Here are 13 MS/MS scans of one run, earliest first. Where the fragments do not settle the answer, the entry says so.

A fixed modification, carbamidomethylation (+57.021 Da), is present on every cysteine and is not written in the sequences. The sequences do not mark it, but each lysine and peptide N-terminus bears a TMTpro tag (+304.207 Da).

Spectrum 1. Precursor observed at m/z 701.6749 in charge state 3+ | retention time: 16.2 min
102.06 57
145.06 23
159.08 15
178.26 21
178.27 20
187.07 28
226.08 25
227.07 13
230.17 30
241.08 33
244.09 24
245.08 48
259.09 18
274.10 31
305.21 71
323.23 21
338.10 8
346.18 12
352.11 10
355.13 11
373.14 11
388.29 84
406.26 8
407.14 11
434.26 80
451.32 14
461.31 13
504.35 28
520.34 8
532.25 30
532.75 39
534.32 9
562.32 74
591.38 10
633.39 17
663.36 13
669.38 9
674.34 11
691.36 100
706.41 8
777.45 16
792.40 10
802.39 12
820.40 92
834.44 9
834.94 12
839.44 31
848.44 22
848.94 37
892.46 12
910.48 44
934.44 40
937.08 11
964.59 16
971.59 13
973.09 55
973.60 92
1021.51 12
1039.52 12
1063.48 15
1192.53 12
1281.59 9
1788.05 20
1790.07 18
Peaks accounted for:
407.14 → y4
839.44 → y5
910.48 → y6
1039.52 → y7
434.26 → b1
562.32 → b2
691.36 → b3
820.40 → b4
934.44 → b5
1063.48 → b6
1192.53 → b7
848.44 → b9++
245.08 → y2-H2O
892.46 → y6-H2O
1021.51 → y7-H2O
674.34 → b3-NH3
802.39 → b4-H2O
406.26 → a1
534.32 → a2
663.36 → a3
792.40 → a4
274.10 → internal-SGE
355.13 → internal-EEN-H2O
373.14 → internal-EEN
591.38 → internal-AKS
633.39 → internal-EAK
706.41 → internal-KSGE
102.06 → imm. E
305.21 → tag ion
848.94 → b9++ M+1
Best hit: EQEENEEAKSGED as its M+1 isotope (99%)
Modified residues: only the fixed ones
Cleavages seen: 9 of 12
Protein: Gamma-synuclein (Sncg, Q9Z0F7)
Neutral mass: 2102.003 Da (M+1 peak)

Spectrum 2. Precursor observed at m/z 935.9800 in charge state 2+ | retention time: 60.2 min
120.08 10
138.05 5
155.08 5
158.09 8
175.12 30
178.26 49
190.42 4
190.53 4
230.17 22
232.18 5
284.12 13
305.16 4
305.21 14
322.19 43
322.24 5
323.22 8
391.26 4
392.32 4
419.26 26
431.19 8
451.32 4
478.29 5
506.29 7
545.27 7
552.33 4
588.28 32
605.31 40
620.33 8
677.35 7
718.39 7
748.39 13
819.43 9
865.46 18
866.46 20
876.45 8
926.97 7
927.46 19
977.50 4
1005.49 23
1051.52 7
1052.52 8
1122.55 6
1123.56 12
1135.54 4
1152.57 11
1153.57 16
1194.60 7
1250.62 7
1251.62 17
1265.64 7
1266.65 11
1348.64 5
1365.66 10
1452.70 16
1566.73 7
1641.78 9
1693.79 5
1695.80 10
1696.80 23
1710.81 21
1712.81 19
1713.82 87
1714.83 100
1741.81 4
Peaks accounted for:
175.12 → y1
322.19 → y2
605.31 → y5
718.39 → y6
865.46 → y7
1051.52 → y9
1122.55 → y10
1250.62 → y12
419.26 → b1
506.29 → b2
620.33 → b3
677.35 → b4
748.39 → b5
819.43 → b6
876.45 → b7
1005.49 → b8
1152.57 → b9
1265.64 → b10
158.09 → y1-NH3
305.16 → y2-NH3
588.28 → y5-NH3
1135.54 → b9-NH3
391.26 → a1
478.29 → a2
977.50 → a8
284.12 → internal-PGE
431.19 → internal-PGEF
120.08 → imm. F
305.21 → tag ion
866.46 → y7 M+1
1052.52 → y9 M+1
1123.56 → y10 M+1
1153.57 → b9 M+1
1251.62 → y12 M+1
1266.65 → b10 M+1
Best hit: NSNGAAGEFLPGEFR as its M+1 isotope (99%)
Modified residues: only the fixed ones
Cleavages seen: 12 of 14
Protein: Ankyrin repeat domain-containing protein 1 (Ankrd1, Q9CR42)
Neutral mass: 1869.945 Da (M+1 peak)

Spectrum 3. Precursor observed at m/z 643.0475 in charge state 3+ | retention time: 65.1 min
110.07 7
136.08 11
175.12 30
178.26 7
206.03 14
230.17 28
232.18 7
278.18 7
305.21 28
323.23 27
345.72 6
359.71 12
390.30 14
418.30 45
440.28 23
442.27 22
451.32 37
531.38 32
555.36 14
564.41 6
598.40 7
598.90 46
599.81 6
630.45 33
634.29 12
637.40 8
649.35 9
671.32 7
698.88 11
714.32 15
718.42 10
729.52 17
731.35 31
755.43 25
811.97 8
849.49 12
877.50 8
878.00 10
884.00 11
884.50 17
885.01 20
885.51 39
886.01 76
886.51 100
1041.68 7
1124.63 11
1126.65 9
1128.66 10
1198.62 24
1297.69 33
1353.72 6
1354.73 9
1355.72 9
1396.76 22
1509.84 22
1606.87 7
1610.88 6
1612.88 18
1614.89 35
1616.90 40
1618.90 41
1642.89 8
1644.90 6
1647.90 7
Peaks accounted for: nothing assigned
Best hit: unassigned
Neutral mass: 1926.121 Da

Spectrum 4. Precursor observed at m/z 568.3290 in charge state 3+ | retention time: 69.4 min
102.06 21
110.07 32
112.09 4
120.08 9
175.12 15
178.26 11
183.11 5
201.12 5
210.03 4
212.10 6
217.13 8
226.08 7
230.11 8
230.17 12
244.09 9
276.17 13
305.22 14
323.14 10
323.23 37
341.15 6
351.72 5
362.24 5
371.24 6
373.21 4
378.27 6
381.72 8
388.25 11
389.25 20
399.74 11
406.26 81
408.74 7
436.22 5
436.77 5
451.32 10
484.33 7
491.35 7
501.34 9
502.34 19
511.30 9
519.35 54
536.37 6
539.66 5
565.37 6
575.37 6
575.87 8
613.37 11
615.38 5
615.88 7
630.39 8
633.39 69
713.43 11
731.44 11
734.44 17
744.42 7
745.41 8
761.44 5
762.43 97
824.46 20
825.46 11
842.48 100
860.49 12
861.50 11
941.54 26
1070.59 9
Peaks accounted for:
175.12 → y1
276.17 → y2
389.25 → y3
502.34 → y4
630.39 → y5
731.44 → y6
842.48 → y7
941.54 → y8
1070.59 → y9
406.26 → b1
519.35 → b2
633.39 → b3
762.43 → b4
861.50 → b5
371.24 → y3-H2O
484.33 → y4-H2O
613.37 → y5-NH3
713.43 → y6-H2O
824.46 → y7-H2O
825.46 → y7-NH3
501.34 → b2-H2O
615.38 → b3-H2O
744.42 → b4-H2O
745.41 → b4-NH3
378.27 → a1
491.35 → a2
734.44 → a4
212.10 → internal-TQ-H2O
226.08 → internal-NE-H2O
230.11 → internal-TQ
244.09 → internal-NE
323.14 → internal-E[-18.0106]TQ-H2O
341.15 → internal-E[-18.0106]TQ
102.06 → imm. E
112.09 → imm. R-NH3
305.22 → tag ion
Best hit: TINEVE[-18.0106]TQILTR (65%) / TINEVET[-18.0106]QILTR (25%)
Same sequence; the site is what is uncertain.
Protein: Alpha-actinin-2 (Actn2, Q9JI91)
Neutral mass: 1701.965 Da

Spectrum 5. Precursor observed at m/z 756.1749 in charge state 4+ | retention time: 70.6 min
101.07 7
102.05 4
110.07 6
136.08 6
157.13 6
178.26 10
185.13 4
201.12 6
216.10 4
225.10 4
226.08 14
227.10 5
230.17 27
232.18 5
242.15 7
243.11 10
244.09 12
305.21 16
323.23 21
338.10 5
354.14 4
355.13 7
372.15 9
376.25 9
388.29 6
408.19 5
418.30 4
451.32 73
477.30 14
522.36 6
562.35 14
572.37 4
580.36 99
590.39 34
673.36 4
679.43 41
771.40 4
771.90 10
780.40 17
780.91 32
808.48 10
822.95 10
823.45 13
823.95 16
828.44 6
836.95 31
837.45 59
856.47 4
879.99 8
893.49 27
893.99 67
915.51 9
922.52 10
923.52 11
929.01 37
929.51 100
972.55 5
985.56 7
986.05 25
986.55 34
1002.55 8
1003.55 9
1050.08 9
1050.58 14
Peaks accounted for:
451.32 → y1
580.36 → y2
679.43 → y3
808.48 → y4
922.52 → y5
1050.58 → y6
376.25 → b1
477.30 → b2
590.39 → b3
1002.55 → b7
780.40 → b12++
836.95 → b13++
893.49 → b14++
929.01 → b15++
985.56 → b16++
562.35 → y2-H2O
972.55 → y14-NH3++
572.37 → b3-H2O
771.40 → b12-H2O++
771.90 → b12-NH3++
828.44 → b13-NH3++
157.13 → internal-LA-CO
185.13 → internal-LA
201.12 → internal-SI
216.10 → internal-QS
226.08 → internal-NE-H2O
227.10 → internal-PE
242.15 → internal-IQ
243.11 → internal-QN
244.09 → internal-NE
354.14 → internal-QNE-H2O
372.15 → internal-QNE
101.07 → imm. Q
102.05 → imm. E
305.21 → tag ion
780.91 → b12++ M+1
837.45 → b13++ M+1
893.99 → b14++ M+1
923.52 → y5 M+1
929.51 → b15++ M+1
986.05 → b16++ M+1
986.55 → b16++ M+2
1003.55 → b7 M+1
Best hit: ATLPEADGERQSILAIQNEVEK as its M+2 isotope (99%)
Modified residues: only the fixed ones
Cleavages seen: 14 of 21
Protein: Alpha-actinin-2 (Actn2, Q9JI91)
Neutral mass: 3020.670 Da (M+2 peak)

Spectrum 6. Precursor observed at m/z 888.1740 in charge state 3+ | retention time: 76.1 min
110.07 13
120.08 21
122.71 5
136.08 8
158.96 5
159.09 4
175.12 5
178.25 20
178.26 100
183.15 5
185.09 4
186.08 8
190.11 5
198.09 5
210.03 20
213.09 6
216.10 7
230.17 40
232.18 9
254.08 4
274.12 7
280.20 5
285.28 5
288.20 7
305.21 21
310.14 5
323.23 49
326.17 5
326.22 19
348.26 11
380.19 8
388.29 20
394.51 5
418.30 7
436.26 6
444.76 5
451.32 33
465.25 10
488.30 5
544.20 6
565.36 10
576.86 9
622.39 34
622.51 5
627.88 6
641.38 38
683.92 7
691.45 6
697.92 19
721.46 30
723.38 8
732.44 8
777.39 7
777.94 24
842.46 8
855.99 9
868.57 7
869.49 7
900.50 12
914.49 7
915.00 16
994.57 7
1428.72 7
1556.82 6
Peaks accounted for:
451.32 → y1
565.36 → y2
622.39 → y3
721.46 → y4
994.57 → y6
868.57 → b2
576.86 → b5++
641.38 → b6++
697.92 → b7++
777.94 → b8++
914.49 → b10++
305.21 → tag ion
915.00 → b10++ M+1
Best hit: KMLGNEICLCIVGNK as its M+1 isotope (99%)
Modified residues: only the fixed ones
Cleavages seen: 11 of 14
Protein: Ras-related protein Rab-21 (Rab21, P35282)
Neutral mass: 2661.500 Da (M+1 peak)

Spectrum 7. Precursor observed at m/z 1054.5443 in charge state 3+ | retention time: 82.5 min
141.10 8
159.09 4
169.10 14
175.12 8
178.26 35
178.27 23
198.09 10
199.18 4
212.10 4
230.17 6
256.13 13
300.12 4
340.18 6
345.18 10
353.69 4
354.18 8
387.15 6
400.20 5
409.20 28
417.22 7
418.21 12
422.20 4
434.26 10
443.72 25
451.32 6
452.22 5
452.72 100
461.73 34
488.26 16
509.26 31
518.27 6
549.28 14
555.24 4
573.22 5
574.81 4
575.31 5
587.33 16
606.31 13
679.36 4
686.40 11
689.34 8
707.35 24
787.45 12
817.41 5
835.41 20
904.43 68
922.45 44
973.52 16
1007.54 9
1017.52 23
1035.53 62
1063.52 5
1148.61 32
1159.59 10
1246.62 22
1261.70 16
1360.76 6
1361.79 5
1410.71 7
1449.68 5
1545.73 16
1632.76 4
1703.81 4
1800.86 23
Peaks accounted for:
175.12 → y1
417.22 → y3
488.26 → y4
587.33 → y5
686.40 → y6
787.45 → y7
973.52 → y8
1159.59 → y10
1246.62 → y11
1545.73 → y14
1632.76 → y15
1703.81 → y16
1800.86 → y17
434.26 → b1
549.28 → b2
606.31 → b3
707.35 → b4
835.41 → b5
922.45 → b6
1035.53 → b7
1148.61 → b8
1261.70 → b9
1360.76 → b10
400.20 → y3-NH3
689.34 → b4-H2O
817.41 → b5-H2O
904.43 → b6-H2O
1017.52 → b7-H2O
679.36 → a4
1007.54 → a7
141.10 → internal-PA-CO
169.10 → internal-PA
256.13 → internal-PAS
300.12 → internal-PSD
387.15 → internal-SPSD
555.24 → internal-PASPSD
573.22 → internal-PSDSGE
159.09 → imm. W
Best hit: EDGTQSLIIVPASPSDSGEWTVVAQNR as its M+1 isotope (99%)
Modified residues: only the fixed ones
Cleavages seen: 22 of 26
Protein: Titin (Ttn, A2ASS6)
Neutral mass: 3160.611 Da (M+1 peak)

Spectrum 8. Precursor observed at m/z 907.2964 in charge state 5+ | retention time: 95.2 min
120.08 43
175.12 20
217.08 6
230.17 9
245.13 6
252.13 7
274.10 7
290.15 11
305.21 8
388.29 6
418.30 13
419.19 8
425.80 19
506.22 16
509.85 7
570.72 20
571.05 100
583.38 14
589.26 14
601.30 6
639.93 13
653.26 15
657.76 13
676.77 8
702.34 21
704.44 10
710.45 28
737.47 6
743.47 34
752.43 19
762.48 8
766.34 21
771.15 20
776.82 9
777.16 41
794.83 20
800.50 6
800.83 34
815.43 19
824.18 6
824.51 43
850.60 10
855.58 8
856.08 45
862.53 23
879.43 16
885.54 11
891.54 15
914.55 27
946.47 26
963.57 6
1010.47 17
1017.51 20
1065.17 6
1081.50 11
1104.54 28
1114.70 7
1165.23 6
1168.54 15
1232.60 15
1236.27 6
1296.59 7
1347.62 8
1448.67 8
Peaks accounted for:
175.12 → y1
290.15 → y2
419.19 → y3
506.22 → y4
653.26 → y5
766.34 → y6
879.43 → y7
1010.47 → y8
1081.50 → y9
1168.54 → y10
1296.59 → y12
418.30 → b1
850.60 → b2
425.80 → b2++
509.85 → b4++
583.38 → b5++
639.93 → b6++
856.08 → b7++
571.05 → b7+++
657.76 → b9+++
676.77 → b10+++
1065.17 → b11++
710.45 → b11+++
1114.70 → b12++
743.47 → b12+++
1165.23 → b13++
777.16 → b13+++
800.83 → b14+++
1236.27 → b15++
824.51 → b15+++
862.53 → b16+++
891.54 → b17+++
589.26 → y5-CH4SO
702.34 → y6-CH4SO
815.43 → y7-CH4SO
946.47 → y8-CH4SO
1017.51 → y9-CH4SO
1104.54 → y10-CH4SO
1232.60 → y12-CH4SO
1347.62 → y13-CH4SO
1448.67 → y14-CH4SO
217.08 → internal-TD
245.13 → internal-ML
274.10 → internal-TDG
120.08 → imm. F
305.21 → tag ion
Best hit: LKPAFIKPYGTVTAANSSFLTDGASAMLIM[+15.9949]SEDR as its M+1 isotope (95%)
Modified residues: oxidation on M30
Cleavages seen: 26 of 33
Protein: Trifunctional enzyme subunit beta, mitochondrial (Hadhb, Q99JY0)
Neutral mass: 4531.446 Da (M+1 peak)

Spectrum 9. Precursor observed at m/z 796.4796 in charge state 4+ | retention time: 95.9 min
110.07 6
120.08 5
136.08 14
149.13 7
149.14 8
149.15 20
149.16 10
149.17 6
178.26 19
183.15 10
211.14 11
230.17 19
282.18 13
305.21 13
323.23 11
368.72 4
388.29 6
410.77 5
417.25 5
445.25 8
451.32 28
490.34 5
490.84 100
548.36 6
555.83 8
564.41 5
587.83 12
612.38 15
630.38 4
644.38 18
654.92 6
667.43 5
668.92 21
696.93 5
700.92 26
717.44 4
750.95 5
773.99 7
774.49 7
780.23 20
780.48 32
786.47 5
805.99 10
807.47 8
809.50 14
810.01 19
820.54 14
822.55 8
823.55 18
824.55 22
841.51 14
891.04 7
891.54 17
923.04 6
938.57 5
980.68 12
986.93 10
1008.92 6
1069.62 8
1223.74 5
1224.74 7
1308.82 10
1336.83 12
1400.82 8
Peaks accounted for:
451.32 → y1
980.68 → y3
490.84 → y3++
548.36 → y4++
1224.74 → y5
750.95 → y7++
786.47 → y8++
891.54 → y10++
587.83 → b7++
644.38 → b8++
1400.82 → b9
700.92 → b9++
805.99 → b11++
841.51 → b12++
923.04 → b13++
1223.74 → b8-CH4SO
1336.83 → b9-CH4SO
780.23 → precursor-CH4SO++++
282.18 → internal-PLA
445.25 → internal-PLAY
136.08 → imm. Y
305.21 → tag ion
780.48 → precursor-CH4SO++++ M+1
Best hit: M[+15.9949]LRPLNELLPLAYIEDPKK as its M+1 isotope (95%)
Modified residues: oxidation on M1
Cleavages seen: 10 of 18
Protein: Murinoglobulin-1 (Mug1, P28665)
Neutral mass: 3181.889 Da (M+1 peak)

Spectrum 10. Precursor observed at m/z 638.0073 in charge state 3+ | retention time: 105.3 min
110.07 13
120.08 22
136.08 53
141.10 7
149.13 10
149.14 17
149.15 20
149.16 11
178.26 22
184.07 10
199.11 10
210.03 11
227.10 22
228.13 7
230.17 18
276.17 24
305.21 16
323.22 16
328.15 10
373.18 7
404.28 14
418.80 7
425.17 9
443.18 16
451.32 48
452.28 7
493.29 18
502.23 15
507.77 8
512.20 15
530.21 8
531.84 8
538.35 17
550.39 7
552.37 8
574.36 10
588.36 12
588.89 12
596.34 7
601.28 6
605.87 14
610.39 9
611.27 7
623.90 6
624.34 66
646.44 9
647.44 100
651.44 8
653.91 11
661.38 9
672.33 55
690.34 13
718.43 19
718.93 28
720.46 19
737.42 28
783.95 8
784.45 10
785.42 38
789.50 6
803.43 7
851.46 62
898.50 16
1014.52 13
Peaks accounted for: nothing assigned
Best hit: none found
Neutral mass: 1911.000 Da

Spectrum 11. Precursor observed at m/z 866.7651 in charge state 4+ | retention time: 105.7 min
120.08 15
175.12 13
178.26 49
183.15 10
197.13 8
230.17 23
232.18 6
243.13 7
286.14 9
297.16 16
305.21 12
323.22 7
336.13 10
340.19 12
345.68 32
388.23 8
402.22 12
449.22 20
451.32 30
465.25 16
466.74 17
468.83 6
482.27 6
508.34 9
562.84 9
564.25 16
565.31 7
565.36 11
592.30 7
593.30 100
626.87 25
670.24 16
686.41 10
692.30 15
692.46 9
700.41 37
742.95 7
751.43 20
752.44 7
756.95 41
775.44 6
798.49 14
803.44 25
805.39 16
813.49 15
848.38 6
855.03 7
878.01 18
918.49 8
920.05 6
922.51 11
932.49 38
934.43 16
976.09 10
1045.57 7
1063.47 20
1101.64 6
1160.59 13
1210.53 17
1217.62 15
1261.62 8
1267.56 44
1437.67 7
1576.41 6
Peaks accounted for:
451.32 → y1
692.46 → y3
922.51 → y5
798.49 → y9++
855.03 → y10++
976.09 → y12++
562.84 → b4++
626.87 → b5++
700.41 → b6++
756.95 → b7++
813.49 → b8++
878.01 → b9++
120.08 → imm. F
305.21 → tag ion
Best hit: KNICQFLIEIGLAKDDQLK as its M+1 isotope (90%)
Modified residues: only the fixed ones
Cleavages seen: 10 of 18
Protein: Eukaryotic translation initiation factor 1 (Eif1, P48024)
Neutral mass: 3463.031 Da (M+1 peak)

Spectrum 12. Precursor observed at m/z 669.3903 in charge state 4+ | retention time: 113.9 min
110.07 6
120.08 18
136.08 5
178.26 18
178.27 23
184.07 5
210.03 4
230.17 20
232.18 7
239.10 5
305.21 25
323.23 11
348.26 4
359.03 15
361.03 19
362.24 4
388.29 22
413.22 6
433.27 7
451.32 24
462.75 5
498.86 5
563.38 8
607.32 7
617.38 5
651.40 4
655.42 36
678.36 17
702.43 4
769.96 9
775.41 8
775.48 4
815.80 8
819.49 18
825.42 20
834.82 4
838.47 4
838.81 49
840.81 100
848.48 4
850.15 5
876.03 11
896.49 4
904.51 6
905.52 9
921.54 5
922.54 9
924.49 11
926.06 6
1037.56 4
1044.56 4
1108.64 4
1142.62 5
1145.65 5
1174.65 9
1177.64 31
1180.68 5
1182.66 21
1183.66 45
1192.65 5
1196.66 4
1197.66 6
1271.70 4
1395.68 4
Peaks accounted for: nothing assigned
Best hit: not identified
Neutral mass: 2673.532 Da

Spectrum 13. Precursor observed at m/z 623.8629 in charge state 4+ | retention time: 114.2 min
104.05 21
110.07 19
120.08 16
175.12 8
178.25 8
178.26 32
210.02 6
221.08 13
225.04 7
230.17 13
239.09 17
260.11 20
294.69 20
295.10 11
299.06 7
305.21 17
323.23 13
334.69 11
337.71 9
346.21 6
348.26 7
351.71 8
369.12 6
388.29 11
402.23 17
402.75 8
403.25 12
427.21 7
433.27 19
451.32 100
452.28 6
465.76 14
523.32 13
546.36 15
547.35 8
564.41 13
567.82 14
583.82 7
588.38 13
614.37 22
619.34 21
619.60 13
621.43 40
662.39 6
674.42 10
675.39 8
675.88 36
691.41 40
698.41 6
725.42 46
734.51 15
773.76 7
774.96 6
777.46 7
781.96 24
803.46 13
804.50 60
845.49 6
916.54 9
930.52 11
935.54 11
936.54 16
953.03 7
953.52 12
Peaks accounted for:
451.32 → y1
588.38 → y2
294.69 → y2++
351.71 → y3++
930.52 → y5
465.76 → y5++
845.49 → y12++
433.27 → b1
546.36 → b2
674.42 → b3
803.46 → b4
916.54 → b5
619.60 → precursor-NH3++++
104.05 → imm. M
110.07 → imm. H
305.21 → tag ion
Best hit: QIQELVEAIVLPMNHK and a sodium ion in place of a proton (+21.982 Da), position not fixed by the fragments (90%)
Protein: 26S proteasome regulatory subunit 6A (Psmc3, O88685)
Neutral mass: 2491.422 Da

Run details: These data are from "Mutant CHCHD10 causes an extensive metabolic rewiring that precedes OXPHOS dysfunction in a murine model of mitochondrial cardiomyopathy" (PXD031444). Species: Mus musculus. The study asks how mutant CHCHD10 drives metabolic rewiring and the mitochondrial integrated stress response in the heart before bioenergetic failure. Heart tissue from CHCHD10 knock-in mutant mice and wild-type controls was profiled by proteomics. Experimental condition: material: heart. Proteolytic enzyme: trypsin. Recorded with HCD fragmentation (instrument: Orbitrap Fusion Lumos).